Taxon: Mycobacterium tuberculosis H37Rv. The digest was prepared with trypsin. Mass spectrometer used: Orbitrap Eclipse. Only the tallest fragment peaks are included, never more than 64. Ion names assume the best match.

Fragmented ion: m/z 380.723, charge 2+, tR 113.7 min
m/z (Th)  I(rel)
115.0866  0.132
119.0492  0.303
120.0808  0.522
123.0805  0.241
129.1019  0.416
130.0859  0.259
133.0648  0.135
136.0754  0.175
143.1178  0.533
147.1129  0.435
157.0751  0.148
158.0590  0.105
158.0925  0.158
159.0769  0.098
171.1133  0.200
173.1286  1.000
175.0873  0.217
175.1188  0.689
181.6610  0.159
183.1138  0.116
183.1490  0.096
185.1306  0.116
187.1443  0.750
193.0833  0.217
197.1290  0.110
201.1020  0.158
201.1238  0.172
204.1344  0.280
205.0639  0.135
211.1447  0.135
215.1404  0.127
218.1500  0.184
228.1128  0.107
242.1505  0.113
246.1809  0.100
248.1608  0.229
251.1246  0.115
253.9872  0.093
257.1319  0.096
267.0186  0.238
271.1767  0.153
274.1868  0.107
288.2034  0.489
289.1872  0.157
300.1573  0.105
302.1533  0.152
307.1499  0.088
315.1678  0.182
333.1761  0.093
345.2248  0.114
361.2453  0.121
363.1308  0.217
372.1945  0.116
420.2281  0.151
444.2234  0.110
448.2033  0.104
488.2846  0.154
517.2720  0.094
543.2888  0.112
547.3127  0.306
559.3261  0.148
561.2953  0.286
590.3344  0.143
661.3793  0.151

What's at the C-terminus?
Lysine [K].

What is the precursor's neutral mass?
Neutral mass: 759.431 Da; formula: (m/z − 1.00728) × 2.

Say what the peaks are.
143.1178 -> a2; 147.1129 -> y1; 129.1019 -> y1-H2O; 130.0859 -> y1-NH3; 171.1133 -> b2; 218.1500 -> y2; 201.1238 -> y2-NH3; 289.1872 -> y3; 271.1767 -> y3-H2O; 420.2281 -> y4; 590.3344 -> y6

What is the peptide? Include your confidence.
1. VAGIMAAK (prob. 0.99)

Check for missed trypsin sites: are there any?
None were missed.

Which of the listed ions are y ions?
y1, y2, y3, y4 and y6.

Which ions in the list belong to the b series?
b2.